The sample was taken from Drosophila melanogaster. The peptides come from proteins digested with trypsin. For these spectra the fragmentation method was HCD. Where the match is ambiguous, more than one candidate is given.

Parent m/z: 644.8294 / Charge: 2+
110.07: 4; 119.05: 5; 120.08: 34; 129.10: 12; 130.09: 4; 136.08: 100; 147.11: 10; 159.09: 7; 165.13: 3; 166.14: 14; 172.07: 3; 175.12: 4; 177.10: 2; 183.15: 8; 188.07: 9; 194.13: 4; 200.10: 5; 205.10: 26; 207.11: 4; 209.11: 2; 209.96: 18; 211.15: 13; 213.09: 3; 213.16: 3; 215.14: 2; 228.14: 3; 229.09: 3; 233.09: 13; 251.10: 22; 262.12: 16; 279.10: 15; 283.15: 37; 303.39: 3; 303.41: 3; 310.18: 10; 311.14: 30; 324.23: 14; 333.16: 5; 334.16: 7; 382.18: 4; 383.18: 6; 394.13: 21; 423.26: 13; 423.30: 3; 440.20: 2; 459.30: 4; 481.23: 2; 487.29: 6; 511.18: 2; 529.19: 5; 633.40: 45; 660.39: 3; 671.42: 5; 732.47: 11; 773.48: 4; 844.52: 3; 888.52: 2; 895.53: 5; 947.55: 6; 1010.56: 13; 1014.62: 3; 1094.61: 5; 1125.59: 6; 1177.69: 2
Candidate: YDDYVPILYK
Reliability: 0.99
Modified residues: none
Elemental formula: C63H89N11O18
Mass error: +4.3 ppm
Intensity explained: 50%
Bonds covered: 8 of 9
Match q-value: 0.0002
From protein: GH25425p (Dmel\CG6180, Q9VK60)
Position in protein: 244-253
Species: Drosophila melanogaster
Precursor neutral mass: 1287.644 Da
Stretches of unproven order: P6-I7
Identified fragments: 129.10 -> y(1)-H2O | 130.09 -> y(1)-NH3 | 136.08 -> imm Y | 147.11 -> y(1) | 183.15 -> internal PI-CO | 211.15 -> internal PI | 251.10 -> a(2) | 279.10 -> b(2) | 310.18 -> y(2) | 324.23 -> internal PIL | 394.13 -> b(3) | 423.26 -> y(3) | 423.30 -> internal VPIL | 487.29 -> internal PILY | 633.40 -> y(5) | 732.47 -> y(6) | 895.53 -> y(7) | 1010.56 -> y(8) | 1125.59 -> y(9)